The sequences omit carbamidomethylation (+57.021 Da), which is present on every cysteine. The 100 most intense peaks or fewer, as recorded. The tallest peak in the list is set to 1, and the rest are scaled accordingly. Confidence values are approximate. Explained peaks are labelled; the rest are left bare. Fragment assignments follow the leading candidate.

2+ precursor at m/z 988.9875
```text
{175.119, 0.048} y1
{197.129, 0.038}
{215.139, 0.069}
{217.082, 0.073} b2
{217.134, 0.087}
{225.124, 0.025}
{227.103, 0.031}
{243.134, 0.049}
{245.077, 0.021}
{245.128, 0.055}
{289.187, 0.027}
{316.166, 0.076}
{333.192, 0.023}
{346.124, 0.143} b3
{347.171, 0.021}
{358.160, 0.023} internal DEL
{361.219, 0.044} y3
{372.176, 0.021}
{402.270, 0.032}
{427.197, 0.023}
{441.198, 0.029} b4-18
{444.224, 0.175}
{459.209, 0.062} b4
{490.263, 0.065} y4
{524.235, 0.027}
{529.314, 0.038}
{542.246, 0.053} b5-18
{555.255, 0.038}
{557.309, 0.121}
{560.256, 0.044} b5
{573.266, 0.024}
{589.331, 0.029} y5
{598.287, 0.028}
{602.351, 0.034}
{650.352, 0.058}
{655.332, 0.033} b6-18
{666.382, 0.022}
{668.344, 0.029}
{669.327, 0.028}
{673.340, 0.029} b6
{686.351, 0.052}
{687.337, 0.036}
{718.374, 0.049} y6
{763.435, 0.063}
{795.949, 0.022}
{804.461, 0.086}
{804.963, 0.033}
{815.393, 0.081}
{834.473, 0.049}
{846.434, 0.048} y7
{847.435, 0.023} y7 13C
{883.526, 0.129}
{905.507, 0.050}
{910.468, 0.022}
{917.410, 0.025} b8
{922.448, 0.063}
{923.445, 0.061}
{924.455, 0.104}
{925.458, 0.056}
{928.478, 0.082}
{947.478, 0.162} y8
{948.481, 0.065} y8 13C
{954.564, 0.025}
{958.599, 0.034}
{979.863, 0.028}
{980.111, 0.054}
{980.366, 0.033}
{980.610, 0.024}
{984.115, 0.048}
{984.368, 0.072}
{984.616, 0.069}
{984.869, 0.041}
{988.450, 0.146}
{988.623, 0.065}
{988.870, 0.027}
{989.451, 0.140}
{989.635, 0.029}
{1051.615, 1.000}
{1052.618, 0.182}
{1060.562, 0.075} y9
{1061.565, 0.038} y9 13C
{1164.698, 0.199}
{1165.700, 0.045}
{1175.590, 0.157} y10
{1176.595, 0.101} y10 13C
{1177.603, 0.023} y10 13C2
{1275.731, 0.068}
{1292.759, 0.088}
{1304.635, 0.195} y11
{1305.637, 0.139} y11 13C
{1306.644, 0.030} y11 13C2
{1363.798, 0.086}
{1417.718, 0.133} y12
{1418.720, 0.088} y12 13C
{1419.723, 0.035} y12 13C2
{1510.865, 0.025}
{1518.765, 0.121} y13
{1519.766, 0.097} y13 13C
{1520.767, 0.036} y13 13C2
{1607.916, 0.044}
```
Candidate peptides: {"TDELTLEDITQEVESVR": "almost certain"}
Theoretical neutral mass: 1975.9586 Da; Mass error: +0.9 ppm; Matched intensity: 33%; Species: Synechocystis sp.; Residues whose order the peaks leave open: T1-D2, S15-V16

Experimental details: Sample source (organism): Synechocystis sp. PCC 6803 substr. GT-I. Sample conditions: strain: PCC 6803 substrain GT-I; material: cells; medium: BG-11; setting: turbidostat photobioreactor, artificial day-night light regime, 7% CO2. Peptides were generated by digestion with trypsin. Note that the data were acquired on Q Exactive HF with HCD fragmentation.